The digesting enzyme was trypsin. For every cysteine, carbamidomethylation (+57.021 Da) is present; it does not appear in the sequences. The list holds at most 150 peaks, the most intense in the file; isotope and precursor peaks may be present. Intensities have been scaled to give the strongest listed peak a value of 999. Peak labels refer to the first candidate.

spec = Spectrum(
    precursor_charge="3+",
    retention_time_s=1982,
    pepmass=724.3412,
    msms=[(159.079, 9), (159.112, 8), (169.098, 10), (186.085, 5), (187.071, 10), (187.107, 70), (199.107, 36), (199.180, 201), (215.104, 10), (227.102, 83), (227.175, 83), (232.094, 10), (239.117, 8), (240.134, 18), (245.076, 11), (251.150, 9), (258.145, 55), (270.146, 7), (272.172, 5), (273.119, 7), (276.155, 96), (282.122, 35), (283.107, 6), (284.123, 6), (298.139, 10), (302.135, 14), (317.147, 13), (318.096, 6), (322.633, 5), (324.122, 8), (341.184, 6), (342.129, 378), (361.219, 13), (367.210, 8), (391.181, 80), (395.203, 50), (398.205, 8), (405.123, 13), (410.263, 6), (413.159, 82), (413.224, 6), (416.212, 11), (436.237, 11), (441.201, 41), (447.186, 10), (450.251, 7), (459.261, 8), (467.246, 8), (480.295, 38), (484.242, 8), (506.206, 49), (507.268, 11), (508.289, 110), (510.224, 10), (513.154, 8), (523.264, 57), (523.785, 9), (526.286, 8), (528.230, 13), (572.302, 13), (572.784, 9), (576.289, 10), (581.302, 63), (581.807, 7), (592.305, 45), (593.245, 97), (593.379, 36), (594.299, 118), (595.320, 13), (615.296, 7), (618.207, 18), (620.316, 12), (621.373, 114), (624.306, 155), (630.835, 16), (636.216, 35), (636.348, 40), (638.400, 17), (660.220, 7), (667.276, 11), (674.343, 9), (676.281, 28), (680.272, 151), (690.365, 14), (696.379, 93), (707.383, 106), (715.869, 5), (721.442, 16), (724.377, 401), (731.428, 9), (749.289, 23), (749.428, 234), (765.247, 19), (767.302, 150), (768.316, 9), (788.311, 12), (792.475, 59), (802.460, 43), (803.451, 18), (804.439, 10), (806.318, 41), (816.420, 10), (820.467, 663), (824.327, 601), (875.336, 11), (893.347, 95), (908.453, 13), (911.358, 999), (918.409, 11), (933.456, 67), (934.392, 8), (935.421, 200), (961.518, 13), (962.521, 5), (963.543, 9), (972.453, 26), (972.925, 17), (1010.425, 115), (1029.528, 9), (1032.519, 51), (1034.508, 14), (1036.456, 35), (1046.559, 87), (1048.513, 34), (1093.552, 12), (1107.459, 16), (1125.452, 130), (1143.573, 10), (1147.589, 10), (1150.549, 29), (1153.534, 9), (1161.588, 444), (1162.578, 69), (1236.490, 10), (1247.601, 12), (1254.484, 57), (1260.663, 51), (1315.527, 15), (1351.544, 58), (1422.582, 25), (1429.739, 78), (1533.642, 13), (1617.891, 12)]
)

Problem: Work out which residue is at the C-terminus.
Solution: Lysine (K)

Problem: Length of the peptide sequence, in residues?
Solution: The peptide is 21 residues long.

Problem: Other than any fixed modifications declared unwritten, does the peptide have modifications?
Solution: No.

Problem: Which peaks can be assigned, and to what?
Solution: y2 +EK = 276.16, y3 +D = 391.18, y4 +D = 506.21, y5 +S = 593.25, y6 +S = 680.27, y7 +S = 767.30, y8 +G = 824.33, y9 +S = 911.36, y10 +V = 1010.43, y11 +D = 1125.45, y12 +E = 1254.48, y13 +P = 1351.54, y13²⁺ = 676.28, y14 +A = 1422.58, y19²⁺ = 972.93, b2 +LL = 227.18, b5 +SGH = 508.29, b6 +I = 621.37, b7 +Q = 749.43, b8 +A = 820.47, b9²⁺ +P = 459.26, b10 +E = 1046.56, b10²⁺ = 523.79, b11 +D = 1161.59, b11²⁺ = 581.30, b12 +V = 1260.66, b12²⁺ = 630.84, b13²⁺ +S = 674.34, y2-H2O = 258.15, y7-H2O = 749.29, y8-H2O = 806.32, y9-H2O = 893.35, y12-H2O = 1236.49, y13-H2O²⁺ = 667.28, b7-H2O = 731.43, b8-H2O = 802.46, b8-NH3 = 803.45, b9-H2O²⁺ = 450.25, b10-NH3 = 1029.53, b11-H2O = 1143.57, b11-NH3²⁺ = 572.78, a2 = 199.18, a5 = 480.30, a6 = 593.38, a8 = 792.48, int VS-CO = 159.11, int AP = 169.10, int VS = 187.11, int PE-CO = 199.11, int DV = 215.10, int PE = 227.10, int SGS = 232.09, int ED = 245.08, int HI = 251.15, int SGH = 282.12, int DVS-H2O = 284.12, int APE = 298.14, int DVS = 302.14, int PED-H2O = 324.12, int PED = 342.13, int LSGH = 395.20, int SSDD = 405.12, int PEDV = 441.20, int PEDVS = 528.23, b11²⁺ M+1 = 581.81

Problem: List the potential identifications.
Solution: LLSGHIQAPEDVSGSSSDDEK - 99%

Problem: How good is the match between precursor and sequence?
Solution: The calculated value is m/z 724.3415, and the resulting error is -0.4 ppm.